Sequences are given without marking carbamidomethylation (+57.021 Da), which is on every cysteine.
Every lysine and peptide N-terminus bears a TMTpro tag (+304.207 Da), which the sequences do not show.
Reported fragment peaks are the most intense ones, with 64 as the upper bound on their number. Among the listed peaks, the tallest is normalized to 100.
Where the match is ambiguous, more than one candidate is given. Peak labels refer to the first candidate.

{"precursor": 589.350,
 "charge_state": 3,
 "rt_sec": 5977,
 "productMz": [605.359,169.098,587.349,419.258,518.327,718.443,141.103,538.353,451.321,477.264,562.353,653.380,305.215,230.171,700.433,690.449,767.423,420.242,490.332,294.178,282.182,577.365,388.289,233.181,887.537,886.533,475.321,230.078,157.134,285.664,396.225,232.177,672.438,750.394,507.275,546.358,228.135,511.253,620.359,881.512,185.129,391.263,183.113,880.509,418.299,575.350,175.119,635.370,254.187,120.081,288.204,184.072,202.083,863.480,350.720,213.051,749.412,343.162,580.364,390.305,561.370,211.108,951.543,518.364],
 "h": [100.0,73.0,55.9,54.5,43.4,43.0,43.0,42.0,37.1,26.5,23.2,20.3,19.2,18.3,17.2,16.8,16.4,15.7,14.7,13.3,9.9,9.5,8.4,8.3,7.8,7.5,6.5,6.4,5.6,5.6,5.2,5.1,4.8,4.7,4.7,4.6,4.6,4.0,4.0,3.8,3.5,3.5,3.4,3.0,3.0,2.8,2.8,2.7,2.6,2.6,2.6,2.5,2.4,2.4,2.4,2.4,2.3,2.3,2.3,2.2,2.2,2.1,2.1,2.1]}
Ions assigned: b3 at 605.36; int PA at 169.10; b3-H2O at 587.35; b1 at 419.26; b2 at 518.33; b4 at 718.44; int PA-CO at 141.10; y2 at 538.35; y1 at 451.32; y3 at 653.38; cleaved tag at 305.22; b4-H2O at 700.43; a4 at 690.45; y4 at 767.42; a2 at 490.33; int IPA at 282.18; a3 at 577.37; b6 isotope at 887.54; b6 at 886.53; int ND at 230.08; int AL-CO at 157.13; int PALN at 396.23; y4-NH3 at 750.39; int LN at 228.14; int PALND at 511.25; int AL at 185.13; a1 at 391.26; y5 at 880.51; y3-H2O at 635.37; int ND-CO at 202.08; y5-NH3 at 863.48; y4-H2O at 749.41; int LND at 343.16; y6 at 951.54
What it could be:
1) NVSIPALNDSK (0.99)
Modifications: only the fixed ones; Intensity explained: 78%; Protein match: Gamma-aminobutyric acid type B receptor subunit 2 (Gabbr2, O88871); Organism: Rattus norvegicus; Order not shown by the fragments: none

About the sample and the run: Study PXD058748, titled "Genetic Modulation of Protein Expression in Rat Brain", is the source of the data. Taxon: Rattus norvegicus. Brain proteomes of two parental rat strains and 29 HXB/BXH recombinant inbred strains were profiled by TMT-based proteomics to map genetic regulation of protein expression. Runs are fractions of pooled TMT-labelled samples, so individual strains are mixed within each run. Recorded for this sample: material: whole brain. The digest was prepared with trypsin. Mass spectrometer Orbitrap Fusion, fragmentation HCD.